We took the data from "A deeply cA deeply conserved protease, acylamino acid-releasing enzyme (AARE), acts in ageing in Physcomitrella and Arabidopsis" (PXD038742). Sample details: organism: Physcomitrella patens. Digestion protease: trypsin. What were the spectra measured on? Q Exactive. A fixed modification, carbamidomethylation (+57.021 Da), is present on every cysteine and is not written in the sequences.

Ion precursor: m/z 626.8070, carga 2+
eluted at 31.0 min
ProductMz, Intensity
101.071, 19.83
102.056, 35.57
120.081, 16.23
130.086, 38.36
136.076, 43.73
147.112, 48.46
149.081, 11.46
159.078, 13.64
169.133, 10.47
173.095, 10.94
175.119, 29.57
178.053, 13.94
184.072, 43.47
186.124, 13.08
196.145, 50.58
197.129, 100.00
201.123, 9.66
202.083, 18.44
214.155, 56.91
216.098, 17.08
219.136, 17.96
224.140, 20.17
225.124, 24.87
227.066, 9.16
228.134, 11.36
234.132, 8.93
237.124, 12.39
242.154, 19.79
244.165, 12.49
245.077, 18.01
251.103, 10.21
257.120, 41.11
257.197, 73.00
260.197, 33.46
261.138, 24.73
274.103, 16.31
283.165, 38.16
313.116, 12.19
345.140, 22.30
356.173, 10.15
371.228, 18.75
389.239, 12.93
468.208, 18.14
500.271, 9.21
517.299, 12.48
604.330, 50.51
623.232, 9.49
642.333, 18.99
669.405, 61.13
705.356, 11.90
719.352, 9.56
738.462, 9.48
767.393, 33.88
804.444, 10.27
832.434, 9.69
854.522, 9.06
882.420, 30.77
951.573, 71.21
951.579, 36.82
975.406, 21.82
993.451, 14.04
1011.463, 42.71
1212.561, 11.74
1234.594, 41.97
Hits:
1) QIEDYSQEIK 99%
Modifications: none; Chemical formula: C54H85N13O21; Matched intensity: 38%; Bond coverage: 8 of 9; Neutral mass: 1251.599 Da; Stretches of unproven order: Q1-I2
Peaks accounted for: y1 +K (147.112); y2 +I (260.197); y3 +E (389.239); y4 +Q (517.299); y5 +S (604.330); y6 +Y (767.393); y7 +D (882.420); y8 +E (1011.463); y1-NH3 (130.086); y3-H2O (371.228); y4-NH3 (500.271); y8-H2O (993.451); b2-H2O (224.140); b2-NH3 (225.124); b4-H2O (468.208); b8-H2O (975.406); a1 (101.071); a2 (214.155); int(SQE) (345.140); imm(E) (102.056); imm(Y) (136.076)